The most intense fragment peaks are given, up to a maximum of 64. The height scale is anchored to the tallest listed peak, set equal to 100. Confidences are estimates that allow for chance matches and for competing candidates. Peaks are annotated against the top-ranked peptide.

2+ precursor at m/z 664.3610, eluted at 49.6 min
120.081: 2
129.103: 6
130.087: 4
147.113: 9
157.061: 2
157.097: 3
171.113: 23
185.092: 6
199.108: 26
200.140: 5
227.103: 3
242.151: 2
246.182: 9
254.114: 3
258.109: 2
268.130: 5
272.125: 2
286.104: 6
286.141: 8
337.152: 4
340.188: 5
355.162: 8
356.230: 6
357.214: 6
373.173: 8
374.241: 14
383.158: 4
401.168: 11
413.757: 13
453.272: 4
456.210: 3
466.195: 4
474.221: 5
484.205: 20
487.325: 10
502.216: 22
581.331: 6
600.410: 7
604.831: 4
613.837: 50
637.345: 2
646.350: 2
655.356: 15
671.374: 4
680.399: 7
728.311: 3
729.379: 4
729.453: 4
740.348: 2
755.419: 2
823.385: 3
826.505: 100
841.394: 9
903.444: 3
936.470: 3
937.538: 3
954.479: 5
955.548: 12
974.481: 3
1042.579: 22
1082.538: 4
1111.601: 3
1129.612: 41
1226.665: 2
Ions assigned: 147.113 is y1, 246.182 is y2, 374.241 is y3, 487.325 is y4, 600.410 is y5, 729.453 is y6, 826.505 is y7, 413.757 is y7++, 955.548 is y8, 1042.579 is y9, 1129.612 is y10, 1226.665 is y11, 613.837 is y11++, 199.108 is b2, 286.141 is b3, 373.173 is b4, 502.216 is b5, 728.311 is b7, 841.394 is b8, 954.479 is b9, 1082.538 is b10, 129.103 is y1-H2O, 130.087 is y1-NH3, 356.230 is y3-H2O, 357.214 is y3-NH3, 937.538 is y8-H2O, 1111.601 is y10-H2O, 604.831 is y11-H2O++, 268.130 is b3-H2O, 355.162 is b4-H2O, 484.205 is b5-H2O, 823.385 is b8-H2O, 936.470 is b9-H2O, 171.113 is a2, 474.221 is a5, 655.356 is prec-H2O++, 157.097 is int. PS-CO, 185.092 is int. PS, 227.103 is int. EP, 242.151 is int. IQ, 254.114 is int. PSS-H2O, 272.125 is int. PSS, 340.188 is int. PEL, 401.168 is int. PSSE, 453.272 is int. PELI, 581.331 is int. PELIQ, 680.399 is int. PELIQV
Putative peptide: TPSSEPELIQVK - very high, 99%
Theoretical neutral mass: 1326.7031 Da
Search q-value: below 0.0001
Residues the ladder does not order: none

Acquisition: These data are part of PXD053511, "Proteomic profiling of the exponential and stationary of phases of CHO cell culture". Sample organism: Cricetulus griseus. Sample details: strain: CHO-K1GS (non-antibody producing); material: cell pellet; medium: CD FortiCHO with 4 mM L-glutamine; treatment: cycloheximide before harvest; dose: 100 µg/ml for 5 min; time: 96 h (exponential phase). Proteins were cut into peptides with trypsin. How were the spectra acquired? On Orbitrap Eclipse, using HCD.